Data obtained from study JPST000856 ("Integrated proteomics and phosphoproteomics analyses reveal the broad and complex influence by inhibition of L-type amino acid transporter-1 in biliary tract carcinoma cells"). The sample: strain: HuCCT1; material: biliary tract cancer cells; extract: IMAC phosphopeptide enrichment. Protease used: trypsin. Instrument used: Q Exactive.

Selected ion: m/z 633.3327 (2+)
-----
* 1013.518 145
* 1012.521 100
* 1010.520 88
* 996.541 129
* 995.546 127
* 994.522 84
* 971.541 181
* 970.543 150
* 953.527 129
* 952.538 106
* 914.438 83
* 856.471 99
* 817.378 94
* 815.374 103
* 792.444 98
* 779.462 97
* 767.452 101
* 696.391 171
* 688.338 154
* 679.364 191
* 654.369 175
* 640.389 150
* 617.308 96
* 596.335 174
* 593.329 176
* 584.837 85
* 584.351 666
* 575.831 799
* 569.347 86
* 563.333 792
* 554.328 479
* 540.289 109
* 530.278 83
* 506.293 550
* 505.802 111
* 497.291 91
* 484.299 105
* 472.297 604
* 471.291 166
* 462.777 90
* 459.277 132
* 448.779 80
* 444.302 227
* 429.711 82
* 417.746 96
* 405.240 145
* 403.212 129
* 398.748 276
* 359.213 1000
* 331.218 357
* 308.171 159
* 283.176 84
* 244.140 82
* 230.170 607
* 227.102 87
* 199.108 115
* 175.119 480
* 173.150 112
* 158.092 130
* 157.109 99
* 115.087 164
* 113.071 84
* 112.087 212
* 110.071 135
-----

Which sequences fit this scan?
#1 (+229.16)-EIPARQS(+79.97)R - confident

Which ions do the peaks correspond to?
  112.087 imm R-17
  157.109 y1-18
  158.092 y1-17
  175.119 y1
  230.170 tag ion
  244.140 y2-98
  331.218 a1
  359.213 b1
  398.748 b5(2+)
  405.240 y7-98(2+)
  444.302 a2
  462.777 b6(2+)
  472.297 b2
  497.291 b7-98(2+)
  569.347 b3
  640.389 b4
  696.391 y6-98
  779.462 b5-17

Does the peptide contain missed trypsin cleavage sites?
1, after R5.

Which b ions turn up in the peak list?
b1, b2, b3, b4, b5 and b6.

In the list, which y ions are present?
y1.

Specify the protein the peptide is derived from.
Rap guanine nucleotide exchange factor 6 (RAPGEF6, Q8TEU7), residues 132 to 139.